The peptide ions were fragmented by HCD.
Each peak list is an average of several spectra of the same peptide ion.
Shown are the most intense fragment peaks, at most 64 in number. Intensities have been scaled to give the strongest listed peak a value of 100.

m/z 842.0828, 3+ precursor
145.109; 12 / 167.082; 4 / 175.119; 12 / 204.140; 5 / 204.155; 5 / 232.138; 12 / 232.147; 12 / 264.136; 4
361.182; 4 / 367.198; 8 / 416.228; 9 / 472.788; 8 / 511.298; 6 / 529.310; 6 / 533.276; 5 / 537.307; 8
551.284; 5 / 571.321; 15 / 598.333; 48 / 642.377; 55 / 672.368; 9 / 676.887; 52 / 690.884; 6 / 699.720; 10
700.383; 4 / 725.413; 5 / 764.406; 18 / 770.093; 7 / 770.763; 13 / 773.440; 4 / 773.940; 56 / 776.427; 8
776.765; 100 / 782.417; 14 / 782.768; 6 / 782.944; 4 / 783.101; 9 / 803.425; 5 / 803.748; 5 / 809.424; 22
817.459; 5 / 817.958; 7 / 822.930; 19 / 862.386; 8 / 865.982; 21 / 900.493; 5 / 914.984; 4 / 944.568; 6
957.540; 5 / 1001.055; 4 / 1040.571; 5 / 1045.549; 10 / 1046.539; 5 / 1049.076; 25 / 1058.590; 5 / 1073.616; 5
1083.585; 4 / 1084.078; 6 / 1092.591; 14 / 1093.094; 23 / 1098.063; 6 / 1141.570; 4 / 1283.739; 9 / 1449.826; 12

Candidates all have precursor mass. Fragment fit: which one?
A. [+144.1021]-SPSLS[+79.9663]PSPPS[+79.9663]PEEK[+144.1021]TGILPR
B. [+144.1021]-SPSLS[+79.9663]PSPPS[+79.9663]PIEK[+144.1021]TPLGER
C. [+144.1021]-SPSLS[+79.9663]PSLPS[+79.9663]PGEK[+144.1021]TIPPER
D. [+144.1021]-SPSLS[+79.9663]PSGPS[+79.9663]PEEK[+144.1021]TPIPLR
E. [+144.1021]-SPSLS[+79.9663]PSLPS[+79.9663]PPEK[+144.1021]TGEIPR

It's B: [+144.1021]-SPSLS[+79.9663]PSPPS[+79.9663]PIEK[+144.1021]TPLGER. b and y ions matched in the spectrum: 8 for A, 15 for B, 6 for C, 6 for D and 12 for E.

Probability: 0.99
Peak assignments: 175.12 [y1], 361.18 [y3], 571.32 [y5], 672.37 [y6], 944.57 [y7], 472.79 [y7²⁺], 1073.62 [y8], 537.31 [y8²⁺], 1283.74 [y10], 642.38 [y10²⁺], 822.93 [y13²⁺], 914.98 [y15²⁺], 232.14 [b1], 416.23 [b3], 529.31 [b4], 676.89 [y11-H3PO4²⁺], 1449.83 [y12-H3PO4], 725.41 [y12-H3PO4²⁺], 773.94 [y13-H3PO4²⁺], 817.46 [y14-H3PO4²⁺], 865.98 [y15-H3PO4²⁺], 1098.06 [y19-H3PO4²⁺], 511.30 [b4-H2O], 598.33 [b5-H3PO4], 782.42 [b7-H3PO4], 862.39 [b7-H2O], 809.42 [parent-H3PO4³⁺], 145.11 [intact tag], 817.96 [y14-H3PO4²⁺ isotope]